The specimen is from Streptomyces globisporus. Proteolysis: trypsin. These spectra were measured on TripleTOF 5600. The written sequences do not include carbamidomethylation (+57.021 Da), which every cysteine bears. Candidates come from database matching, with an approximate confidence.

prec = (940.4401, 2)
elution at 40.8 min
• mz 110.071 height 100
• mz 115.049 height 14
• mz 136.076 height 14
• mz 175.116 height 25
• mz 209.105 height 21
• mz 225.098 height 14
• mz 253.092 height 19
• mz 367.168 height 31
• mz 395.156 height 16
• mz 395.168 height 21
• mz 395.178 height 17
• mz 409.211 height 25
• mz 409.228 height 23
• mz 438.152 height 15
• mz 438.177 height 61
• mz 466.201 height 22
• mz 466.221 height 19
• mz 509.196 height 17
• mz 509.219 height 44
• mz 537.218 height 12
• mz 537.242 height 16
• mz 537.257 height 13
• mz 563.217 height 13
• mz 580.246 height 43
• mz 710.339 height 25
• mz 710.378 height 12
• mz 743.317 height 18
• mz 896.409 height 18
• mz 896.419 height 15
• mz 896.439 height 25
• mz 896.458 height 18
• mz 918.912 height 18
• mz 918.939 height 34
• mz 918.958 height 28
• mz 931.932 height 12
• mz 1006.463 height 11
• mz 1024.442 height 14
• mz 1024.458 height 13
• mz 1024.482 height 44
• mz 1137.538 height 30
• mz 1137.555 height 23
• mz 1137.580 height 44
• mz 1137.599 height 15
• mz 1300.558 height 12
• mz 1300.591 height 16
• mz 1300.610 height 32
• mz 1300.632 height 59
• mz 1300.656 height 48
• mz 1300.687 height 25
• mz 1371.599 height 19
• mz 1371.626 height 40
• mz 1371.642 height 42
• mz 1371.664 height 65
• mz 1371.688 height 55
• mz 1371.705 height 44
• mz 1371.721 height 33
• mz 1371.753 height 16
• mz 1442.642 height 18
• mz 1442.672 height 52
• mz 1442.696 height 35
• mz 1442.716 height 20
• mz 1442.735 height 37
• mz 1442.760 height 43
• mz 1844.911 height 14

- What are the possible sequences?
  * (carb)-AADHAAYLQWATESFR	0.85

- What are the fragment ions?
  110.071 is immonium H | 115.049 is b1 | 136.076 is immonium Y | 175.116 is y1 | 395.168 is internal-ADHA | 438.177 is b4 | 509.219 is b5 | 580.246 is b6 | 710.339 is y6 | 743.317 is b7 | 896.419 is y7 | 931.932 is parent-NH3++ | 1006.463 is y8-H2O | 1024.482 is y8 | 1137.580 is y9 | 1300.632 is y10 | 1371.664 is y11 | 1442.716 is y12